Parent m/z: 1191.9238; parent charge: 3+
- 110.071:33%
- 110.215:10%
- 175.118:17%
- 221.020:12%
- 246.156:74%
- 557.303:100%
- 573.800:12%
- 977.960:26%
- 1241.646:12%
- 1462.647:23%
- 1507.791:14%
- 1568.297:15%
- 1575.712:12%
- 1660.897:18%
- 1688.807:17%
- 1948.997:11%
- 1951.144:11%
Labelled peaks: 175.118 y1 +R | 246.156 y2 +A | 557.303 y5 +PVD | 1241.646 y12 | 1462.647 b13 | 1688.807 b15 +IL | 977.960 b17++ +HE | 110.071 H immonium
Match: MSVSADDRETLQEILHELHQIGANLTDPVDAR (confidence 90%)
Modified residues: none | Elemental formula: C150H245N45O54S | Error: -0.9 ppm | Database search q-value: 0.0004 | Measured neutral mass: 3572.750 Da

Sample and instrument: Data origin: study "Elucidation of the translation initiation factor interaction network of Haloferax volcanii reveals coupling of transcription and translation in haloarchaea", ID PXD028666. Biological source: Haloferax volcanii. The sample: material: cytoplasmic extract, nickel affinity eluate; extract: His6-tag co-affinity isolation, tryptic digest. The protease used was trypsin. Measured on LTQ Orbitrap Velos (HCD).